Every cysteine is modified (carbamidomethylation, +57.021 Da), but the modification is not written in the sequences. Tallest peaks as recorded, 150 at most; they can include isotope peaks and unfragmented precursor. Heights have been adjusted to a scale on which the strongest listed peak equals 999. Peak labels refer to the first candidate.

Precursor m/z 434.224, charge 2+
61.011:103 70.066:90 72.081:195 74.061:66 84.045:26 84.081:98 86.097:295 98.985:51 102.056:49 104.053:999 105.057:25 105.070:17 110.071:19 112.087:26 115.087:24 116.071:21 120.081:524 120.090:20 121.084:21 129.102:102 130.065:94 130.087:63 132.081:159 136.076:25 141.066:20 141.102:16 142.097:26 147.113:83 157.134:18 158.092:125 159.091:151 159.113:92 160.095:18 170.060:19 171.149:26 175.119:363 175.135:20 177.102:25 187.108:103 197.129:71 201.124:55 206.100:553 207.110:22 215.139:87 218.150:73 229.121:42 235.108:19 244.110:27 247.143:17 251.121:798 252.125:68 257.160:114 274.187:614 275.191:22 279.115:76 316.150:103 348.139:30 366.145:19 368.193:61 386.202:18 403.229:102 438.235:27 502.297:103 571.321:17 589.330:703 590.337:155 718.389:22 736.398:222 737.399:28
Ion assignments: y(1) (175.119), y(2) (274.187), y(3) (403.229), y(4) (502.297), y(5) (589.330), y(6) (736.398), b(2) (279.115), b(3) (366.145), y(1)-NH3 (158.092), y(2)-NH3 (257.160), y(3)-NH3 (386.202), y(5)-H2O (571.321), y(6)-H2O (718.389), b(3)-H2O (348.139), a(2) (251.121), internal SV-CO (159.113), internal SV (187.108), internal FS (235.108), internal SVE (316.150), V immonium (72.081), E-H2O immonium (84.045), E immonium (102.056), M immonium (104.053), R-NH3 immonium (112.087), F immonium (120.081), M immonium isotope (105.057), F immonium isotope (121.084), a(2) isotope (252.125), y(2) isotope (275.191), y(5) isotope (590.337), y(6) isotope (737.399)
Best hit: MFSVEVR (confidence 0.99)
PTMs: none; Intensity explained: 68%; Backbone bonds with an ion: 6 of 6; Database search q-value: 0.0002; Order not fixed by the main ion series: none

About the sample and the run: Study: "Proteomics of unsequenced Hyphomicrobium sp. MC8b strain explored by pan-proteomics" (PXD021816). Sample source (organism): Hyphomicrobium sp. MC8b. Differential label-free shotgun proteomics of the unsequenced dichloromethane-degrading bacterium Hyphomicrobium sp. MC8b grown with dichloromethane or methanol as sole carbon source (five biological replicates each in the study), searched against a pan-proteome database of 13 Hyphomicrobium genomes. The aim was to identify proteins needed for dichloromethane degradation, notably the DcmA dehalogenase. Sample details: strain: MC8b; material: cells; medium: mineral minimal medium; time: exponential phase; genome: PRJEB40967. Enzyme used for proteolysis: trypsin. Spectra were acquired on Q Exactive HF.